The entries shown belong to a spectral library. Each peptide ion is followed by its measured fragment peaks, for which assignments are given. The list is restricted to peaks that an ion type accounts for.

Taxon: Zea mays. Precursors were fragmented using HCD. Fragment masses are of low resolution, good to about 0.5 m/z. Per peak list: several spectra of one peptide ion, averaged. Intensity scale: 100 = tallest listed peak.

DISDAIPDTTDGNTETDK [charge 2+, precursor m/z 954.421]
201.1 21 a2
229.1 15 b2
262.1 4 y2
316.2 5 b3
413.2 5 b4-H2O
431.0 16 b4
474.1 17 a5 or y4-H2O
484.2 17 b5-H2O
502.1 58 b5
503.1 8 b5 13C
587.2 6 a6
593.3 4 y5
615.3 8 b6
703.8 6 y13^2
707.3 4 y6
764.3 15 y7
879.4 5 y8
1081.5 13 y10
1082.5 4 y10 13C
1196.4 5 y11
1275.5 8 y12-H2O
1276.5 8 y12-NH3
1293.5 100 y12
1294.5 44 y12 13C
1406.6 4 y13
How sure: very high